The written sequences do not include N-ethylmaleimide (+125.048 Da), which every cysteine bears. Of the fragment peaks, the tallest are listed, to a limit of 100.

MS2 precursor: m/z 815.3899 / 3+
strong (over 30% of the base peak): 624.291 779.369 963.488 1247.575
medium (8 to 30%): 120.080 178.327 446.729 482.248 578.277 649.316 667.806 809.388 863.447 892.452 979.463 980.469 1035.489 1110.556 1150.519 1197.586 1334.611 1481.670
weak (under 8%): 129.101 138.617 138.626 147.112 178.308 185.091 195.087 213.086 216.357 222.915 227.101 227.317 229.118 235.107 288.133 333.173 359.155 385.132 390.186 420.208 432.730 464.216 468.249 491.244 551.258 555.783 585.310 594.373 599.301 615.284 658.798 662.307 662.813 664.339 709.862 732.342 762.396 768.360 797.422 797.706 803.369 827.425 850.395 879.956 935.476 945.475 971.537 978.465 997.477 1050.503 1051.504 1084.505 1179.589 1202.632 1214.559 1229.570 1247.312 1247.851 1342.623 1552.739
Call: GHGAEVLDLAFSPDGDTLASASADK (0.99)
Calculated mass: 2443.1503 Da
Precursor neutral mass: 2443.148 Da
Residues whose order the peaks leave open: G1-H2, G3-V6, A23-D24
Marked peaks:
120.080	imm F
129.101	y1-H2O+
147.112	y1+
185.091	int. SP
195.087	b2+
213.086	int. PD
229.118	int. EV
235.107	int. FS
333.173	y3+
385.132	int. PDGD
390.186	b8++
420.208	y4+
446.729	b9++
482.248	b10++
491.244	y5+
551.258	b6+
555.783	b11++
578.277	y6+
599.301	b12++
615.284	y13-H2O++
624.291	y13++
649.316	y7+
658.798	y14-H2O++
664.339	b7+
667.806	y14++
732.342	y15-H2O++
762.396	y8+
779.369	b8+
809.388	prec-H2O+++
863.447	y9+
892.452	b9+
945.475	b10-H2O+
963.488	b10+
978.465	y10+
1035.489	y11+
1110.556	b11+
1150.519	y12+
1179.589	b12-H2O+
1197.586	b12+
1229.570	y13-H2O+
1247.575	y13+
1334.611	y14+
1481.670	y15+

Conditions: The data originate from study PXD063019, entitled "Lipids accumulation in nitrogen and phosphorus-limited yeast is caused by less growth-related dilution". Species in the dataset: Yarrowia lipolytica and Rhodotorula toruloides. Conditions of this sample: strain: IFO0880; material: cells; method: label-free data-dependent acquisition, Orbitrap Fusion Lumos. The enzyme used for digestion was trypsin. These are HCD spectra.